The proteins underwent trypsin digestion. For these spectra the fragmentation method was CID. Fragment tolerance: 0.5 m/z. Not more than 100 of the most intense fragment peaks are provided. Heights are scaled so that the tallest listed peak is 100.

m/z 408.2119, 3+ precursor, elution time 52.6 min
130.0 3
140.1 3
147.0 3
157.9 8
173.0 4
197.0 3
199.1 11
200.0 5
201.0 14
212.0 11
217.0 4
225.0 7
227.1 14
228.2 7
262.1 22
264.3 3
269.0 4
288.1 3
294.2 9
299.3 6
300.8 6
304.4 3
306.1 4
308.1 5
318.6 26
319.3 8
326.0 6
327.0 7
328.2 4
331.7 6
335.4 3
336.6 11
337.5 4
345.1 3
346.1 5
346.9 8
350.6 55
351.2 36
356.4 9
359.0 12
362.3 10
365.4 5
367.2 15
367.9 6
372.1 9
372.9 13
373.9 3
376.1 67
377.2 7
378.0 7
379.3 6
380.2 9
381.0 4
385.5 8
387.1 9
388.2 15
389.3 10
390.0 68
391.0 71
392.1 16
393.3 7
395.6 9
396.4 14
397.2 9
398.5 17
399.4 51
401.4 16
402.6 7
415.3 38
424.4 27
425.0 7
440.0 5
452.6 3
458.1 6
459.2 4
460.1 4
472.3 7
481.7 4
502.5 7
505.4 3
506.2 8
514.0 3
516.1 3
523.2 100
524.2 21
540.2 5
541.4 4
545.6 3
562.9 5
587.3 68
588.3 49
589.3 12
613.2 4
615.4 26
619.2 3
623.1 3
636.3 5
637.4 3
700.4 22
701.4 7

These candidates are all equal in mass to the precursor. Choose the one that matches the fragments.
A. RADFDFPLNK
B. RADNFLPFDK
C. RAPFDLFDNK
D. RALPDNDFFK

It's C: RAPFDLFDNK. In terms of matched b and y ions, the counts are 6 for A, 7 for B, 14 for C and 6 for D.

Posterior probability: 0.98
Fragment ions: 147.0 [y1] | 376.1 [y3] | 523.2 [y4] | 636.3 [y5] | 318.6 [y5^2] | 472.3 [b4] | 587.3 [b5] | 294.2 [b5^2] | 700.4 [b6] | 350.6 [b6^2] | 424.4 [b7^2] | 415.3 [b7-18^2] | 377.2 [y3 iso1] | 524.2 [y4 iso1] | 701.4 [b6 iso1]